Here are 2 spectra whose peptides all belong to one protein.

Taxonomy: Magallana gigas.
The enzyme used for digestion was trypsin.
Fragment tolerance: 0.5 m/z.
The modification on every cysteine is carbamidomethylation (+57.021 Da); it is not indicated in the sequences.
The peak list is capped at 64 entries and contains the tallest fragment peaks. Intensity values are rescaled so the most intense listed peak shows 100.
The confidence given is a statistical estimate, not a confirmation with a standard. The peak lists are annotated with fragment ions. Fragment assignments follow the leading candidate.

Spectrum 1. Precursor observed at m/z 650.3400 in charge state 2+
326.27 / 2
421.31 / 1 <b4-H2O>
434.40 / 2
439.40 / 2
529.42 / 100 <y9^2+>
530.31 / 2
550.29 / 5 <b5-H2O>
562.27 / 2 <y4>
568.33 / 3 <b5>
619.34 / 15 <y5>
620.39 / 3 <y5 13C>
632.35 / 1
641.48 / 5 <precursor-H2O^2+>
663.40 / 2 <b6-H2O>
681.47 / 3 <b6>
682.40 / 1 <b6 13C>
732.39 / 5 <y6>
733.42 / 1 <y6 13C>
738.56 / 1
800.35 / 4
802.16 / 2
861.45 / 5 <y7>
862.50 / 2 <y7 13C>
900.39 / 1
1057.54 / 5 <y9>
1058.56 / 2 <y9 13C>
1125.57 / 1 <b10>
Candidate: EIPVEIGQCVR - 99%

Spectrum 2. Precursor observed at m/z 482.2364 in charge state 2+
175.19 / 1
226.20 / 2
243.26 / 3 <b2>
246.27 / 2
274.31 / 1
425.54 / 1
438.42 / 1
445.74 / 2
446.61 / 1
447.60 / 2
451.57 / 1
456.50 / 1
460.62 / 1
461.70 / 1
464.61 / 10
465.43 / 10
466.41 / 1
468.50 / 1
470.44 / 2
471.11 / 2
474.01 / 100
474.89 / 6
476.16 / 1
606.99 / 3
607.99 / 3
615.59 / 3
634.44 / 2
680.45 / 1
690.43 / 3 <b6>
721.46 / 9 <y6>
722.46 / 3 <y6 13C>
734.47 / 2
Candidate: NQSSCIVR - 98%

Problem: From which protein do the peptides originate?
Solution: Protein lap4 (CGI_10025025, K1QIL3).